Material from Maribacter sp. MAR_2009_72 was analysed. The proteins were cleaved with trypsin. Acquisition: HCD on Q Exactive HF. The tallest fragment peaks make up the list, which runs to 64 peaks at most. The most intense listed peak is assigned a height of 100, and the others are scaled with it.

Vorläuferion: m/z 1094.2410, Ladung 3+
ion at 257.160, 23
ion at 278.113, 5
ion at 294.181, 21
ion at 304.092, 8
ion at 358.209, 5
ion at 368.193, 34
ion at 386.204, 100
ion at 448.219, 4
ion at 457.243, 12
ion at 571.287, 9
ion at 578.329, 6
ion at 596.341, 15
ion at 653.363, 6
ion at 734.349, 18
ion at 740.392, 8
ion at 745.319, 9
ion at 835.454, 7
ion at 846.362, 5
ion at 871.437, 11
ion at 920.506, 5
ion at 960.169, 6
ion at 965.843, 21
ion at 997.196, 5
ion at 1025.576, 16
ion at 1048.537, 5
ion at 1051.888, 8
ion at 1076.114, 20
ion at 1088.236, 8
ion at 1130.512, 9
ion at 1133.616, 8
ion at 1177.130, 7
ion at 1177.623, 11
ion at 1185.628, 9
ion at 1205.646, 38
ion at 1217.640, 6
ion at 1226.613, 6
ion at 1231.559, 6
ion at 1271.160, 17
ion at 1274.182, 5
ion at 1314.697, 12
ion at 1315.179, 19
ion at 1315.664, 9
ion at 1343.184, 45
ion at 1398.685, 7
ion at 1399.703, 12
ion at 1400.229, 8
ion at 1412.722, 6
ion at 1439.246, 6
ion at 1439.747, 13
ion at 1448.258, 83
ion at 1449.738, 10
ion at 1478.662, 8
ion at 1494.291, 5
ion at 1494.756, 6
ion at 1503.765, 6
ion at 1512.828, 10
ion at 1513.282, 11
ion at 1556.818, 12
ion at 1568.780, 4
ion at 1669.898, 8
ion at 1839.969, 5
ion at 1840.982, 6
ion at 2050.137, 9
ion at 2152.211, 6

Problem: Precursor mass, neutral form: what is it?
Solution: 3279.701 Da, calculated as (m/z − 1.00728) × 3.

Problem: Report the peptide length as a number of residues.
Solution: Residues: 30.

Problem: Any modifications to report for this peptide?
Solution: Negative.

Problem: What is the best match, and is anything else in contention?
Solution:
- AGKEPIGSMGSDTPIAVLSQRPQLIYNYFK: confident

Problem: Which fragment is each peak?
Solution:
m/z 257.160: b3
m/z 278.113: internal YN
m/z 294.181: y2
m/z 358.209: a4
m/z 368.193: b4-18
m/z 386.204: b4
m/z 457.243: y3
m/z 571.287: y4
m/z 578.329: b6-18
m/z 596.341: b6
m/z 653.363: b7
m/z 734.349: y5
m/z 740.392: b8
m/z 835.454: y13(2+)
m/z 871.437: b9
m/z 920.506: y15(2+)
m/z 1025.576: y17(2+)
m/z 1048.537: b21(2+)
m/z 1088.236: prec-18(3+)
m/z 1130.512: b12
m/z 1133.616: y19(2+)
m/z 1177.130: y20(2+)
m/z 1177.623: y20(2+) iso1
m/z 1185.628: y9
m/z 1205.646: y21(2+)
m/z 1217.640: b24(2+)
m/z 1231.559: b13
m/z 1271.160: y22(2+)
m/z 1274.182: b25(2+)
m/z 1343.184: y24(2+)
m/z 1412.722: b27(2+)
m/z 1439.246: y26-18(2+)
m/z 1439.747: y26-17(2+)
m/z 1448.258: y26(2+)
m/z 1503.765: y27-18(2+)
m/z 1556.818: y12
m/z 1669.898: y13
m/z 2050.137: y17